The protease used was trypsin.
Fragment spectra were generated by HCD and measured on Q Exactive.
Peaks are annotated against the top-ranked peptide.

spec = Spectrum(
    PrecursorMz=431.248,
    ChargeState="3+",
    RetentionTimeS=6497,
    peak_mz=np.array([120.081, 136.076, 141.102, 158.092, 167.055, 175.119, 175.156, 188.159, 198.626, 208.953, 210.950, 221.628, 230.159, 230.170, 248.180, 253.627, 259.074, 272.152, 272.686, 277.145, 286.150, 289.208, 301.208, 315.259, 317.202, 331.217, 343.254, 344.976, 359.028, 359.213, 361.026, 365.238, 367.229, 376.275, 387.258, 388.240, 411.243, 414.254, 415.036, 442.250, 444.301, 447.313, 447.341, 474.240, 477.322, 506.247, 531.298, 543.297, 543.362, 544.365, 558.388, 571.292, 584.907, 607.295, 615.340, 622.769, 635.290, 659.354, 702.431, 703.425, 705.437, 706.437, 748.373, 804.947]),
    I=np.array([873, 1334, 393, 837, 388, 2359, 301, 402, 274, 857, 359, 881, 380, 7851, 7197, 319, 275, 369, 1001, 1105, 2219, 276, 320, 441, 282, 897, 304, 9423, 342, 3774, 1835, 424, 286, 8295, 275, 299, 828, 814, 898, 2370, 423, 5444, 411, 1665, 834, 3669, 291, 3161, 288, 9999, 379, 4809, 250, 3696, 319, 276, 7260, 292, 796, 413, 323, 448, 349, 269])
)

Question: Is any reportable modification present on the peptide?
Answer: Yes, as follows: a TMT 6/10/11-plex tag on the N-terminus, oxidation on M2 and a TMT 6/10/11-plex tag on K7.

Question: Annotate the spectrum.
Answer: 544.37 = y3; 376.28 = y1; 230.17 = whole tag; 635.29 = b3; 447.31 = y2; 571.29 = b3-CH4SO; 359.21 = b1; 607.30 = a3; 506.25 = b2; 442.25 = b2-CH4SO; 272.69 = y3++; 331.22 = a1; 748.37 = b4

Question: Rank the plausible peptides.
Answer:
- [TMT6plex]-EM[Oxidation]ELPAK[TMT6plex] - almost certain

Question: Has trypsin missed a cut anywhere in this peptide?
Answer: No.

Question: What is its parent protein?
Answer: Plectin (PLEC, Q15149), residues 463 to 469.

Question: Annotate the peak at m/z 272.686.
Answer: The peak at m/z 272.686 is assigned to y3++, which represents the last 3 residues (PAK), charge 2+.

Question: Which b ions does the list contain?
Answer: b1, b2, b3 and b4.